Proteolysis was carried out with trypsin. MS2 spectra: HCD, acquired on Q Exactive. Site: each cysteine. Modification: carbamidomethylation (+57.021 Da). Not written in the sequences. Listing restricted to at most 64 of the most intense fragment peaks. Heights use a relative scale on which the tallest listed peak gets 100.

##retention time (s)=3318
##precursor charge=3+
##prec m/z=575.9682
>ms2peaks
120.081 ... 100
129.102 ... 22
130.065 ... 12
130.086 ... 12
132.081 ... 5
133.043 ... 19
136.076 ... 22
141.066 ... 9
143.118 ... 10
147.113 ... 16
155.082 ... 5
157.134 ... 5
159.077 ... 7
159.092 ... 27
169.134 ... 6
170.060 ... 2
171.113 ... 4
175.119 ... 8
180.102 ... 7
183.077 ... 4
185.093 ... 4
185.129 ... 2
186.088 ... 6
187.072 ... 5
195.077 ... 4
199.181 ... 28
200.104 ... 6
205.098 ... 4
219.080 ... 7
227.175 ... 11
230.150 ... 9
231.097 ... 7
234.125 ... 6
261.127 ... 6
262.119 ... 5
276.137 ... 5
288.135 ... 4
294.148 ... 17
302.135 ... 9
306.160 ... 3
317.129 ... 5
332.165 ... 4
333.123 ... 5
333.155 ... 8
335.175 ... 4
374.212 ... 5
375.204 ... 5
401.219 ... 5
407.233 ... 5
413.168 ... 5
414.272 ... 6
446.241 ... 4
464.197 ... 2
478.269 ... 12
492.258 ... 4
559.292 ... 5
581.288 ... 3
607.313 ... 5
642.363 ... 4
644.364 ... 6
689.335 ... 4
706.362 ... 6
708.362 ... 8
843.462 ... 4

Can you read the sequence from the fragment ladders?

The precursor is at m/z 575.9682, its charge is 3+, and its neutral mass is 1724.883 Da.

y series, reading in from the C-terminus, initial value water plus a proton (19.018):
y1 147.113: +128.095 = K
y2 294.148: +147.035 = M(+15.99)
y3 407.233: +113.085 = L/I
y4 478.269: +71.036 = A
y5 607.313: +129.044 = E
y6 708.362: +101.049 = T
Between the last y ion and the whole peptide (MH+): 1017.53 = residues not identified by this step

b ions, from the N-terminus, starting at a proton (1.007):
b2 227.175: +226.168 = a gap consistent with L/I + L/I
b3 374.212: +147.037 = M(+15.99)
b5 559.292: +185.080 = a gap (could be A + N, or G + Q, in either order)
b6 706.362: +147.070 = F

Given the precursor mass, the b ion at 706.362 and the y ion at 708.362 break bonds that are 312.17 apart: residues not identified by this step

Together the steps give <226.168>M(ox)<185.080>F<312.17>TEALM(ox)K, with each open stretch written as its mass. L is written for L/I.

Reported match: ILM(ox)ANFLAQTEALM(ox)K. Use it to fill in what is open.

Gap 226.168 -> IL (226.168)
Gap 185.080 -> AN (185.080)
Gap 312.17 -> LAQ (312.180)
Its calculated mass is 1724.884 Da, and the precursor gives 1724.883.

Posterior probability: 0.99
Ion assignments: {"120.08": "immonium F", "129.10": "y1-H2O+", "130.09": "y1-NH3+", "147.11": "y1+", "157.13": "int LA-CO", "185.13": "int LA", "186.09": "int AN", "199.18": "a2+", "200.10": "int AQ", "219.08": "int M(ox)A", "227.18": "b2+", "230.15": "y2-CH4SO+", "231.10": "int TE", "234.13": "int NF-CO", "261.13": "int LM(ox)", "262.12": "int NF", "276.14": "y2-H2O+", "294.15": "y2+", "302.14": "int TEA", "332.17": "int LM(ox)A", "333.12": "int M(ox)AN", "333.16": "int ANF", "374.21": "b3+", "375.20": "int NFL", "407.23": "y3+", "414.27": "y4-CH4SO+", "446.24": "int ANFL", "478.27": "y4+", "559.29": "b5+", "607.31": "y5+", "642.36": "b6-CH4SO+", "644.36": "y6-CH4SO+", "689.34": "b6-NH3+", "706.36": "b6+", "708.36": "y6+", "843.46": "y8-CH4SO+"}